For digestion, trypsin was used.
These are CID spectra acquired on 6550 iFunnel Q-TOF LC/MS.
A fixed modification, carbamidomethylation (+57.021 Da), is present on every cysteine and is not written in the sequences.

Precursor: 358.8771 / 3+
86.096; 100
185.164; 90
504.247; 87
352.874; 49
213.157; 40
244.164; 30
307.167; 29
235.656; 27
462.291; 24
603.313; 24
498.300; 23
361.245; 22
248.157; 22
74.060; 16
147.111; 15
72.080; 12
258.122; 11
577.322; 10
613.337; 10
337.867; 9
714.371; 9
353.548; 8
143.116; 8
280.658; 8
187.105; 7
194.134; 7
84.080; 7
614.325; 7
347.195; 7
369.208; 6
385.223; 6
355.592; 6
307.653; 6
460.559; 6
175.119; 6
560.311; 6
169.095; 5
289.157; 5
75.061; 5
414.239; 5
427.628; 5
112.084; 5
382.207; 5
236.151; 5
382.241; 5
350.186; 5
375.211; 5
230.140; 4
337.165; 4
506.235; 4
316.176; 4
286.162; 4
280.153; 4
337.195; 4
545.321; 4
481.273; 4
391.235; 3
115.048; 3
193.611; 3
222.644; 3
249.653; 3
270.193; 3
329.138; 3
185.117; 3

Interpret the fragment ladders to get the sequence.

The 3+ precursor ion, m/z 358.8771, has neutral mass 1073.609 Da.

y ions in order from the C-terminus, measured from water plus a proton (19.018):
y1 147.111: +128.093 = K
y2 248.157: +101.046 = T
y3 361.245: +113.088 = L/I
y4 462.291: +101.046 = T
y5 577.322: +115.031 = D
From the final y ion to the whole peptide (MH+): 497.29 = a gap of unknown composition

With a proton (1.007) as the starting point, the b ladder from the N-terminus reads:
b2 270.193: +269.186 = perhaps L/I + R (order unknown)
b3 385.223: +115.030 = D
b4 498.300: +113.077 = L/I
b5 613.337: +115.037 = D
b6 714.371: +101.034 = T
Step from the final b ion to the whole peptide (MH+ - H2O): 342.24 = a gap of unknown composition

So far the sequence reads {269.186}DLDTLTK, with masses in place of the unread parts. Any L could be I.

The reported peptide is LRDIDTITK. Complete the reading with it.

269.186 Da is LR, whose residues add up to 269.185.
The whole peptide comes to 1073.608 Da, against 1073.609 measured.

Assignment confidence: near certain, 99%
Peak assignments:
147.111 → y1
74.060 → y1++
248.157 → y2
361.245 → y3
462.291 → y4
577.322 → y5
481.273 → y8++
270.193 → b2
385.223 → b3
498.300 → b4
249.653 → b4++
613.337 → b5
307.167 → b5++
714.371 → b6
414.239 → b7++
222.644 → y4-H2O++
280.153 → y5-H2O++
337.195 → y6-NH3++
352.874 → prec-H2O+++
84.080 → imm K-NH3
86.096 → imm L/I